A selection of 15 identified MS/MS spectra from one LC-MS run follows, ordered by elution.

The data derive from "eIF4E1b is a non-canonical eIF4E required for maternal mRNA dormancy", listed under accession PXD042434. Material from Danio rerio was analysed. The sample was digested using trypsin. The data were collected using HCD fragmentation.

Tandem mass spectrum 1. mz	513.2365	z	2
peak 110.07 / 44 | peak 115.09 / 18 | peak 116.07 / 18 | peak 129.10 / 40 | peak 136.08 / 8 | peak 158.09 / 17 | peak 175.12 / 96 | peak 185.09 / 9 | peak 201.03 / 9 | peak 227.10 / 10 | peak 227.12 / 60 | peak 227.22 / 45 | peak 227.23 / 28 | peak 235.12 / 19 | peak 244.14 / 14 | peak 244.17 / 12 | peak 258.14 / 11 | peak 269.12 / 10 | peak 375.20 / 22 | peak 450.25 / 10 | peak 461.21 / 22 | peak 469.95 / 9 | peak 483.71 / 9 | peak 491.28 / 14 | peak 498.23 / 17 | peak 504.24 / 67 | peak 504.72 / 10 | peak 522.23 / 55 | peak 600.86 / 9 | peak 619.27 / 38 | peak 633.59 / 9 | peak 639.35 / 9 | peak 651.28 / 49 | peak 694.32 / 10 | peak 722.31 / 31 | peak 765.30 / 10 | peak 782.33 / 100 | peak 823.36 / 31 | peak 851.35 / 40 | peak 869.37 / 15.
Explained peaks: y(1) at 175.12, y(3) at 375.20, y(4) at 504.24, y(5) at 619.27, y(6) at 782.33, b(2) at 244.14, b(4) at 522.23, b(5) at 651.28, b(6) at 722.31, b(7) at 851.35, y(1)-17 at 158.09, y(6)-17 at 765.30, y(7)-17^2 at 461.21, b(2)-17 at 227.12, a(6) at 694.32, a(7) at 823.36, parent-17^2 at 504.72, imm Y at 136.08
Proposed peptide: SRYDEAER
Confidence: 99%
Theoretical neutral mass: 1024.4574 Da
Error: +1.0 ppm
Share of listed intensity explained: 65%
Bonds covered: 6 of 7

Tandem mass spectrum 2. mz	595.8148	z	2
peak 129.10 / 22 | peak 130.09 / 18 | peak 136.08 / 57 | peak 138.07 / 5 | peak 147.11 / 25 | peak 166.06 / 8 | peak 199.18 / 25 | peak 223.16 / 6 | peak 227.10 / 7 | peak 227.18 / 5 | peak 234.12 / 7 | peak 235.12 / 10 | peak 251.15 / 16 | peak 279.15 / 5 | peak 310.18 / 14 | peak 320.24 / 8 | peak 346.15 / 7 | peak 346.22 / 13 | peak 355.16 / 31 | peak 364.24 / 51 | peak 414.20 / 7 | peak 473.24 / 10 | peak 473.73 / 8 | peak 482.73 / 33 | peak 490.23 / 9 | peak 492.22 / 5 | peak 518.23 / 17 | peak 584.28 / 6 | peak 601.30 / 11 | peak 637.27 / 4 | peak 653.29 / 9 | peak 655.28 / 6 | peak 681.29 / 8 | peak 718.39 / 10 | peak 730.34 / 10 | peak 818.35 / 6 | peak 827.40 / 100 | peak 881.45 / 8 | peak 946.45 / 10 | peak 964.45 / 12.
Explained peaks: y(1) at 147.11, y(2) at 310.18, y(3) at 473.24, y(4) at 601.30, y(5) at 730.34, y(6) at 827.40, y(6)^2 at 414.20, y(7) at 964.45, y(7)^2 at 482.73, b(2) at 227.18, b(3) at 364.24, b(6) at 718.39, b(7) at 881.45, y(1)-18 at 129.10, y(1)-17 at 130.09, y(4)-17 at 584.28, y(7)-18 at 946.45, y(7)-18^2 at 473.73, b(3)-18 at 346.22, a(2) at 199.18, int(LH-28) at 223.16, int(PE) at 227.10, int(HP) at 235.12, int(LH) at 251.15, int(PEQ) at 355.16, int(HPEQ) at 492.22, int(PEQY) at 518.23, int(PEQYY) at 681.29, imm Y at 136.08
Proposed peptide: ILHPEQYYK
Confidence: 99%
Theoretical neutral mass: 1189.6132 Da
Error: +1.6 ppm
Share of listed intensity explained: 88%
Bonds covered: 7 of 8

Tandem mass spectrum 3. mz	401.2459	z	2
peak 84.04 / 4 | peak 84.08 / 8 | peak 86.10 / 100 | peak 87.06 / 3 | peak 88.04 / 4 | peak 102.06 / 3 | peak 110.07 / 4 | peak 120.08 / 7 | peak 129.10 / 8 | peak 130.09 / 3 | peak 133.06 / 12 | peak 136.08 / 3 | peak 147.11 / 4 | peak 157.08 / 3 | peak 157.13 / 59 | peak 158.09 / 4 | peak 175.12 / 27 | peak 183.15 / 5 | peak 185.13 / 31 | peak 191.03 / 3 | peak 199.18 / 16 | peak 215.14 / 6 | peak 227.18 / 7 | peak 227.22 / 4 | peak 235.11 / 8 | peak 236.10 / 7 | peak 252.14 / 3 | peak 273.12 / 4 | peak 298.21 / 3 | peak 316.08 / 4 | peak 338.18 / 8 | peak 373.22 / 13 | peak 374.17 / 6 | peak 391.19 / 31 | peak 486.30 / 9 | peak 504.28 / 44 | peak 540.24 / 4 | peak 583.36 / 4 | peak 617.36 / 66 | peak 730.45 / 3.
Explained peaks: y(1) at 175.12, y(3) at 391.19, y(4) at 504.28, y(5) at 617.36, y(6) at 730.45, b(2) at 185.13, b(3) at 298.21, y(1)-17 at 158.09, y(2)-17 at 273.12, y(3)-17 at 374.17, a(2) at 157.13, int(LL-28) at 199.18, int(IT) at 215.14, int(LL) at 227.18, imm L/I at 86.10, imm D at 88.04
Proposed peptide: ALLITDR
Confidence: 98%
Theoretical neutral mass: 800.4756 Da
Error: +2.0 ppm
Share of listed intensity explained: 75%
Bonds covered: 5 of 6

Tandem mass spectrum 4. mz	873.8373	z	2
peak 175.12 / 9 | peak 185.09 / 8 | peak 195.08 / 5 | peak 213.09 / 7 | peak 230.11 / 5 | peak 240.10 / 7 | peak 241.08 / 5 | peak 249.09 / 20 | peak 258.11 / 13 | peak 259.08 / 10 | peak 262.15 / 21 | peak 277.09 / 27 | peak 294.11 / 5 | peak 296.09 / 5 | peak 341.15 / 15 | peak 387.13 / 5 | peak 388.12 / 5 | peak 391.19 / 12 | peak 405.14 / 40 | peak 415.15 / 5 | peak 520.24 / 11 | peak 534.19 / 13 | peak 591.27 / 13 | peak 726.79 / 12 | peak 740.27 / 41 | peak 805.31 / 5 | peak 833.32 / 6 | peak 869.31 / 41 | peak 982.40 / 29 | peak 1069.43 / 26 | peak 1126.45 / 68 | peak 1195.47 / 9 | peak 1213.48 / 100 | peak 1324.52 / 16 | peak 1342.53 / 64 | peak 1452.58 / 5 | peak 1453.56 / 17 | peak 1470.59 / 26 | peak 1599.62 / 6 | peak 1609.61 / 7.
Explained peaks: y(1) at 175.12, y(2) at 262.15, y(3) at 391.19, y(4) at 520.24, y(5) at 591.27, y(6) at 740.27, y(7) at 869.31, y(8) at 982.40, y(9) at 1069.43, y(10) at 1126.45, y(11) at 1213.48, y(12) at 1342.53, y(13) at 1470.59, y(14) at 1599.62, b(2) at 277.09, b(3) at 405.14, b(4) at 534.19, y(11)-18 at 1195.47, y(12)-18 at 1324.52, y(13)-18 at 1452.58, y(13)-17 at 1453.56, y(13)-18^2 at 726.79, b(2)-64 at 213.09, b(2)-18 at 259.08, b(3)-64 at 341.15, b(3)-18 at 387.13, b(3)-17 at 388.12, a(2) at 249.09, int(EQ-28) at 230.11, int(EQ-18) at 240.10, int(EQ) at 258.11
Proposed peptide: M[+15.9949]EQESGSLEC[+45.9877]AEESR
Confidence: 90%

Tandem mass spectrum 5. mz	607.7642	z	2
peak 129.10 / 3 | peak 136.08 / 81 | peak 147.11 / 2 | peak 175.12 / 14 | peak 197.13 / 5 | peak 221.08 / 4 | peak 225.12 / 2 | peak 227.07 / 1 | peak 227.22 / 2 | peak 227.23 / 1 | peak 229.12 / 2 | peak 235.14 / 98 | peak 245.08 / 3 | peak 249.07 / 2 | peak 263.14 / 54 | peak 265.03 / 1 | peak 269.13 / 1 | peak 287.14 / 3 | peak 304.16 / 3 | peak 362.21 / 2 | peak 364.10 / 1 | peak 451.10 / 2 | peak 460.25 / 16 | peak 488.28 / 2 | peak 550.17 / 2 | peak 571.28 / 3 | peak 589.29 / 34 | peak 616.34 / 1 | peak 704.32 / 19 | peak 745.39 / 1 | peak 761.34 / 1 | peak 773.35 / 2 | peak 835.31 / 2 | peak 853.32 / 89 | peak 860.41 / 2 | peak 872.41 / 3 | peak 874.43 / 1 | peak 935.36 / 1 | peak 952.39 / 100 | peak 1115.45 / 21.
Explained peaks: y(1) at 175.12, y(2) at 304.16, y(4) at 460.25, y(5) at 589.29, y(6) at 704.32, y(7) at 853.32, y(8) at 952.39, y(9) at 1115.45, b(2) at 263.14, b(3) at 362.21, y(2)-17 at 287.14, y(5)-18 at 571.28, y(7)-18 at 835.31, y(8)-17 at 935.36, a(2) at 235.14, int(VC[+45.9877]-28) at 221.08, int(DE-18) at 227.07, int(VE) at 229.12, int(DE) at 245.08, int(VC[+45.9877]) at 249.07, int(C[+45.9877]D) at 265.03, int(VC[+45.9877]D) at 364.10, int(C[+45.9877]DEG) at 451.10, imm Y at 136.08
Proposed peptide: VYVC[+45.9877]DEGVER
Confidence: 90%

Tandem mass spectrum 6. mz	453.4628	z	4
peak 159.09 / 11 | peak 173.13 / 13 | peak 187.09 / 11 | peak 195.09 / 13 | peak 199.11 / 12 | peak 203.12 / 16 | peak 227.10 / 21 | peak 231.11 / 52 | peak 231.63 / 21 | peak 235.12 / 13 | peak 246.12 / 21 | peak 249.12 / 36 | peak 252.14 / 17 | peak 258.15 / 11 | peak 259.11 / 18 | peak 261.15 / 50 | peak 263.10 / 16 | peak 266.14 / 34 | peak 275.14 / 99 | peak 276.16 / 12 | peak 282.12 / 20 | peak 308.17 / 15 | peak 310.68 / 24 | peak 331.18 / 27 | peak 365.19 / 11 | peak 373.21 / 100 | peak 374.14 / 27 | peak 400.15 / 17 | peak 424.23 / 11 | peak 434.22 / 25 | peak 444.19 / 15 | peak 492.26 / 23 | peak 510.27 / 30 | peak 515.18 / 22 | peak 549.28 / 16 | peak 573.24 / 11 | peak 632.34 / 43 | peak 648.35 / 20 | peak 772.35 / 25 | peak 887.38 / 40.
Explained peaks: y(2) at 276.16, y(3) at 373.21, y(4) at 510.27, y(6) at 772.35, y(7) at 887.38, y(7)^2 at 444.19, b(3) at 308.17, b(4) at 365.19, b(6) at 549.28, b(6)^2 at 275.14, b(7) at 648.35, y(2)-18 at 258.15, y(4)-18 at 492.26, y(9)-18^2 at 573.24, b(5)-18 at 434.22, b(6)-18^2 at 266.14, int(HG) at 195.09, int(PE-28) at 199.11, int(PE) at 227.10, int(HP) at 235.12, int(FD) at 263.10, int(HGS) at 282.12, int(C[+45.9877]IH) at 400.15, int(DC[+45.9877]IH) at 515.18
Proposed peptide: AVHGSPVEFDC[+45.9877]IHPEK
Confidence: 90%

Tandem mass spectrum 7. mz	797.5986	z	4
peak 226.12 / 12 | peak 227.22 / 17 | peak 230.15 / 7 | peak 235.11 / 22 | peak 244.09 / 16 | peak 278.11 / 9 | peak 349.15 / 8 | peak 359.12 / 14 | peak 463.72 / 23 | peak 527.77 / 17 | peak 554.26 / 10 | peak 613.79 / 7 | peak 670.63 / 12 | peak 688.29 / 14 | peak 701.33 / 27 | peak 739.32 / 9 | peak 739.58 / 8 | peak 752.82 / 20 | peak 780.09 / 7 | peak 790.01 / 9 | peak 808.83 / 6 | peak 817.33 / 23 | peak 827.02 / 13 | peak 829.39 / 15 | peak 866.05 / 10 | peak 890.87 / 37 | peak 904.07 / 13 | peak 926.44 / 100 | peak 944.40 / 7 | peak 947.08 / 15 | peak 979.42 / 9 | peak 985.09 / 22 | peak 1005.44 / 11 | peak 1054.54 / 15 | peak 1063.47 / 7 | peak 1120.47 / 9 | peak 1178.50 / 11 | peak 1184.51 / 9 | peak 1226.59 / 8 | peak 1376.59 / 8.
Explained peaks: y(4) at 554.26, y(5) at 701.33, y(6) at 829.39, y(7) at 926.44, y(7)^2 at 463.72, y(8) at 1054.54, y(8)^2 at 527.77, y(10) at 1226.59, y(10)^2 at 613.79, y(11)^2 at 688.29, y(12)^2 at 752.82, y(13)^2 at 817.33, y(14)^2 at 890.87, y(16)^2 at 1005.44, y(16)^3 at 670.63, y(18)^2 at 1120.47, y(19)^2 at 1184.51, y(19)^3 at 790.01, y(22)^3 at 904.07, y(23)^3 at 947.08, y(24)^3 at 985.09, b(2) at 235.11, b(3) at 349.15, b(9) at 1063.47, b(10) at 1178.50, int(PQ) at 226.12, int(TK) at 230.15, int(NE) at 244.09, int(YN) at 278.11, int(NED) at 359.12
Proposed peptide: AYNEDVQKDDTKFEEC[+45.9877]GDKPQFYTDR
Confidence: 90%

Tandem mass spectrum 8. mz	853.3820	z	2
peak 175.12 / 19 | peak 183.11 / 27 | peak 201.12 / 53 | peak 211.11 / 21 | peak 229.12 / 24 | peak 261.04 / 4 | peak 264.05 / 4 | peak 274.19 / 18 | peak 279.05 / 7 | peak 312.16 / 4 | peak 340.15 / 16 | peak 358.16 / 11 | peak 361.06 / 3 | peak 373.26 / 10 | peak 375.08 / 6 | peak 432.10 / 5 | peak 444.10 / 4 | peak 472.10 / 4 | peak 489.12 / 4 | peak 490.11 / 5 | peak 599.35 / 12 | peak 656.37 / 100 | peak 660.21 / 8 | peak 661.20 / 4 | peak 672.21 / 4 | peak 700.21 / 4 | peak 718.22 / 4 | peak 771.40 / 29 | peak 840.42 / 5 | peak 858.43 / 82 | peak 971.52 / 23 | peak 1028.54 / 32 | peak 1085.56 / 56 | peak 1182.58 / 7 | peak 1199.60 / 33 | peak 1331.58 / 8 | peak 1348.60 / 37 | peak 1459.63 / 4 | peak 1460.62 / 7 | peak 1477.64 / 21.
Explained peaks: y(1) at 175.12, y(2) at 274.19, y(3) at 373.26, y(5) at 599.35, y(6) at 656.37, y(7) at 771.40, y(8) at 858.43, y(9) at 971.52, y(10) at 1028.54, y(11) at 1085.56, y(12) at 1199.60, y(13) at 1348.60, y(14) at 1477.64, b(2) at 229.12, b(3) at 358.16, y(8)-18 at 840.42, y(12)-17 at 1182.58, y(13)-17 at 1331.58, y(14)-18 at 1459.63, y(14)-17 at 1460.62, b(2)-18 at 211.11, b(3)-18 at 340.15, b(6)-18 at 660.21, b(6)-17 at 661.20, b(7)-17 at 718.22, a(2) at 201.12, int(EC[+45.9877]-18) at 261.04, int(C[+45.9877]N) at 264.05, int(EC[+45.9877]) at 279.05
Proposed peptide: EVEC[+45.9877]NGGLSDGPEVVR
Confidence: 90%

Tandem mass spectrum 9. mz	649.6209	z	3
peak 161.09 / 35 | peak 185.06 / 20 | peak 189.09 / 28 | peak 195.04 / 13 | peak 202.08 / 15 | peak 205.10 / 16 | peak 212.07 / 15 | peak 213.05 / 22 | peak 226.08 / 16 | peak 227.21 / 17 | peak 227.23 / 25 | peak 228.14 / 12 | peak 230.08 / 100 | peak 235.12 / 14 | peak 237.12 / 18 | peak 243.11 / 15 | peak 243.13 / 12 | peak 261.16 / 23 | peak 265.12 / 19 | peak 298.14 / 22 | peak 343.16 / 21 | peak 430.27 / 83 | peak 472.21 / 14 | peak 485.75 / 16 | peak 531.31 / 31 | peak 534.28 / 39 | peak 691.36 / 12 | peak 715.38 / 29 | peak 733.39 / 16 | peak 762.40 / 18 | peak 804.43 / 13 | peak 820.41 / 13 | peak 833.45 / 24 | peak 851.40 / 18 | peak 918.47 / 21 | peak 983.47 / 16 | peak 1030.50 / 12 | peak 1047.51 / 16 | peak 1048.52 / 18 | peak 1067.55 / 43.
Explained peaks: y(2) at 261.16, y(7) at 762.40, y(8) at 833.45, y(9)^2 at 485.75, y(10) at 1067.55, y(10)^2 at 534.28, b(2) at 189.09, a(2) at 161.09
Proposed peptide: STMTYC[+45.9877]FPHATVSDVNK
Confidence: 90%

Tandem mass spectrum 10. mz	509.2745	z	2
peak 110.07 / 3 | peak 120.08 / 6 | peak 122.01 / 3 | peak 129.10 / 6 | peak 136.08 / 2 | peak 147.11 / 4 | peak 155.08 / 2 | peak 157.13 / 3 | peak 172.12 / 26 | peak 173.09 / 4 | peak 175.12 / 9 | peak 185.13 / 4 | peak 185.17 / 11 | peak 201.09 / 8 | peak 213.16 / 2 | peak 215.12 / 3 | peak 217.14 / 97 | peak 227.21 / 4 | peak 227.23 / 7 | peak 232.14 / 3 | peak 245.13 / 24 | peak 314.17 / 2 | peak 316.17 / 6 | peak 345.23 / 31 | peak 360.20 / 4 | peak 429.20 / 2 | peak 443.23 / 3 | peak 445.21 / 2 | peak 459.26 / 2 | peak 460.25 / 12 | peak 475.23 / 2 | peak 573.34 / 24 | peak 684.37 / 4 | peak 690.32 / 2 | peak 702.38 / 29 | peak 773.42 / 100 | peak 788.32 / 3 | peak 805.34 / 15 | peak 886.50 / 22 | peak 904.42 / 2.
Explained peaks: y(1) at 175.12, y(2) at 232.14, y(3) at 345.23, y(4) at 460.25, y(5) at 573.34, y(6) at 702.38, y(7) at 773.42, y(8) at 886.50, b(2) at 245.13, b(3) at 316.17, b(4) at 445.21, y(2)-17 at 215.12, y(4)-17 at 443.23, y(6)-18 at 684.37, a(2) at 217.14, int(LA-28) at 157.13, int(AE-28) at 173.09, int(LA) at 185.13, int(AE) at 201.09, int(LAE) at 314.17, int(AELD) at 429.20
Proposed peptide: MLAELDLGR
Confidence: 99%
Theoretical neutral mass: 1016.5325 Da
Error: +1.9 ppm
Share of listed intensity explained: 79%
Bonds covered: 8 of 8

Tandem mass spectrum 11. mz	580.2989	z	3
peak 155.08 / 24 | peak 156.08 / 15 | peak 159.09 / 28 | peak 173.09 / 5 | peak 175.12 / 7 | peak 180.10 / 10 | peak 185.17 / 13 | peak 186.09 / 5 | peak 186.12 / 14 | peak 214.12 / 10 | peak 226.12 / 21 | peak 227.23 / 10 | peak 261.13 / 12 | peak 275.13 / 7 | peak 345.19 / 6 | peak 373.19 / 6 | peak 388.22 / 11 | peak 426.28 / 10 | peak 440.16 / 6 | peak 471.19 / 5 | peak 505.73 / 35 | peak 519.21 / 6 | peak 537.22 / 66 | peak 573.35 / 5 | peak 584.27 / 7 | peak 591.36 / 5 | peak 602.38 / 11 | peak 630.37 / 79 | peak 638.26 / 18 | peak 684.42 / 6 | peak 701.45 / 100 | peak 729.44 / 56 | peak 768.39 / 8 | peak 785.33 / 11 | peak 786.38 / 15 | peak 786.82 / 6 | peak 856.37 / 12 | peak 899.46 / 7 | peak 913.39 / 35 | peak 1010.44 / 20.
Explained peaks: y(4) at 440.16, y(5) at 537.22, y(6) at 638.26, y(7) at 785.33, y(8) at 856.37, y(9) at 913.39, y(10) at 1010.44, y(10)^2 at 505.73, b(4) at 426.28, b(5) at 573.35, b(6) at 630.37, b(7) at 729.44, y(5)-18 at 519.21, a(6) at 602.38, a(7) at 701.45, int(PG) at 155.08, int(PGA) at 226.12, int(PGAF) at 373.19
Proposed peptide: RGVLFGVPGAFTPGC[+45.9877]SK
Confidence: 90%

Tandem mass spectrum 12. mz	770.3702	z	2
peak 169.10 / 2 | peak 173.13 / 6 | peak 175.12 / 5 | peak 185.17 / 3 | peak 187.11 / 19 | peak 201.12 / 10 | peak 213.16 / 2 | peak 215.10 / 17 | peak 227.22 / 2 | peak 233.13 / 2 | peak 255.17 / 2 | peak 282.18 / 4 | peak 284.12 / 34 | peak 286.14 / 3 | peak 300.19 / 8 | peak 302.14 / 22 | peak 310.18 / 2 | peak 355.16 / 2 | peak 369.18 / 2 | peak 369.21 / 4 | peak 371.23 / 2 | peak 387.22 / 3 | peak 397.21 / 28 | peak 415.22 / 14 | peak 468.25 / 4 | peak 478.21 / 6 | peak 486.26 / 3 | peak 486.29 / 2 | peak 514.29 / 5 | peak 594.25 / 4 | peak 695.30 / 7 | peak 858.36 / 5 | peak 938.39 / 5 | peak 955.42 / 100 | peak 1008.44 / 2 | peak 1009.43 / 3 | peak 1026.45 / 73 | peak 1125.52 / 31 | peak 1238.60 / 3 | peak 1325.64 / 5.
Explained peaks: y(1) at 175.12, y(5) at 594.25, y(6) at 695.30, y(7) at 858.36, y(8) at 955.42, y(8)^2 at 478.21, y(9) at 1026.45, y(10) at 1125.52, y(11) at 1238.60, y(12) at 1325.64, b(2) at 215.10, b(3) at 302.14, b(4) at 415.22, b(5) at 514.29, y(8)-17 at 938.39, y(9)-18 at 1008.44, y(9)-17 at 1009.43, b(3)-18 at 284.12, b(4)-18 at 397.21, a(2) at 187.11, a(4) at 387.22, a(5) at 486.29, int(AP) at 169.10, int(SL-28) at 173.13, int(LV-28) at 185.17, int(SL) at 201.12, int(LV) at 213.16, int(VSL-18) at 282.18, int(VSL) at 300.19, int(SLVA) at 371.23
Proposed peptide: DVSLVAPYTGC[+45.9877]NVR
Confidence: 90%

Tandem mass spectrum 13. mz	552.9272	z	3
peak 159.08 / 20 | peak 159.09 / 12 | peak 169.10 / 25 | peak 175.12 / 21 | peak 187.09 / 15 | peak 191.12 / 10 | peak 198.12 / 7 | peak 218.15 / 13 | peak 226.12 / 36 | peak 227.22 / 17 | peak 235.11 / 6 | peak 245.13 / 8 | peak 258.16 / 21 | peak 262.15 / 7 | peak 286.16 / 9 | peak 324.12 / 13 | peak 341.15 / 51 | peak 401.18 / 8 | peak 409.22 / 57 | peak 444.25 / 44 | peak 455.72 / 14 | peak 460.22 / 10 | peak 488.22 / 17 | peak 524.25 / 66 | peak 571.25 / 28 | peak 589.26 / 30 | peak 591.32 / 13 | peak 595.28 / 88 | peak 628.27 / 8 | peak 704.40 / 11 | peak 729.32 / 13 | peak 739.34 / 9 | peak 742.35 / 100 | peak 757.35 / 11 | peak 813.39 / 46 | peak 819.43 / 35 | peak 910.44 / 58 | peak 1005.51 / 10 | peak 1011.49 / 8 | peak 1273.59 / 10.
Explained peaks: y(1) at 175.12, y(2) at 262.15, y(3) at 409.22, y(4) at 524.25, y(5) at 595.28, y(6) at 742.35, y(7) at 813.39, y(8) at 910.44, y(8)^2 at 455.72, y(9) at 1011.49, y(11) at 1273.59, b(2) at 159.08, y(2)-17 at 245.13, b(6)-18 at 628.27, b(7)-18 at 729.32, int(PA) at 169.10, int(PQ-28) at 198.12, int(PQ) at 226.12, int(FS) at 235.11, int(PQD) at 341.15, int(PQDF) at 488.22, int(PQDFT) at 589.26
Proposed peptide: GTPQDFTPAFADFSR
Confidence: 99%
Theoretical neutral mass: 1655.7580 Da
Error: +1.1 ppm
Share of listed intensity explained: 71%
Bonds covered: 11 of 14
Likely co-fragmented peptide: VWDLFPEAK, charge 2, m/z 552.79; its peaks: y(2) at 218.15, b(2) at 286.16, b(3) at 401.18, y(4) at 444.25, y(5) at 591.32, y(6) at 704.40, y(7) at 819.43, y(8) at 1005.51

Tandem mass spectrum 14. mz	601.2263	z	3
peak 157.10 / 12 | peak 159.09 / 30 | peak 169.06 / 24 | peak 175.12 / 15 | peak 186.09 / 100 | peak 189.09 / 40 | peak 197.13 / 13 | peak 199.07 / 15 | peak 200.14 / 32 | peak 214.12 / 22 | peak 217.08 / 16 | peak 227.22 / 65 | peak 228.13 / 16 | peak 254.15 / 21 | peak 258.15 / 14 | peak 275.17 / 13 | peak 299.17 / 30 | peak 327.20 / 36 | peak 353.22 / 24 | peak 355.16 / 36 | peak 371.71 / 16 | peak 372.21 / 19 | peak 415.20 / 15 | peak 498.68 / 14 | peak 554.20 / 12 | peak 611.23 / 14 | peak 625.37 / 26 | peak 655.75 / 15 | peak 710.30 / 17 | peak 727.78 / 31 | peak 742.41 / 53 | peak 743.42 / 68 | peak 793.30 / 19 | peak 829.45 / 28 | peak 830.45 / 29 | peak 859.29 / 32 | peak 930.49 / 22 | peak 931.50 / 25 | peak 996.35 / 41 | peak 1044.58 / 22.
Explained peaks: y(1) at 175.12, y(5) at 611.23, y(6) at 710.30, y(7) at 859.29, y(8) at 996.35, y(8)^2 at 498.68, y(10)^2 at 655.75, y(12)^2 at 727.78, y(13)^2 at 793.30, b(2) at 217.08, y(9)-17^2 at 554.20, b(2)-18 at 199.07, a(2) at 189.09, int(VSA) at 258.15, imm W at 159.09
Proposed peptide: DTMGSWQHC[+45.9877]VSAC[+45.9877]ER
Confidence: 90%
Likely co-fragmented peptide: ANIVNLMLTSPEQIQK, charge 3, m/z 600.33; its peaks: b(2) at 186.09, y(2) at 275.17, b(3) at 299.17, b(6) at 625.37, y(6) at 742.41, y(7) at 829.45, y(8) at 930.49

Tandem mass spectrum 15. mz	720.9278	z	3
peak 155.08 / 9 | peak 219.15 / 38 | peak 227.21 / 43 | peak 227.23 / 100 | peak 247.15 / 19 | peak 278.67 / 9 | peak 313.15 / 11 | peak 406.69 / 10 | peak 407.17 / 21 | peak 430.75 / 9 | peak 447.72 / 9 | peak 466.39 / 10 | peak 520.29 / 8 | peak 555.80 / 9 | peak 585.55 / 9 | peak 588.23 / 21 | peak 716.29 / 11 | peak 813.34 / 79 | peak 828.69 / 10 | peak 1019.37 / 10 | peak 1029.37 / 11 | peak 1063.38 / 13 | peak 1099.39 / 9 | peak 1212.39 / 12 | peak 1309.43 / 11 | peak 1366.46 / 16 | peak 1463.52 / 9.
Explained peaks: y(4) at 588.23, y(5) at 716.29, y(6) at 813.34, y(6)^2 at 407.17, y(8) at 1063.38, y(9) at 1212.39, y(10) at 1309.43, y(11) at 1366.46, b(2) at 247.15, a(2) at 219.15, int(GP) at 155.08, int(PSQ) at 313.15
Proposed peptide: VFC[+45.9877]SPSQGPC[+45.9877]C[+45.9877]TPQC[+45.9877]TYR
Confidence: 90%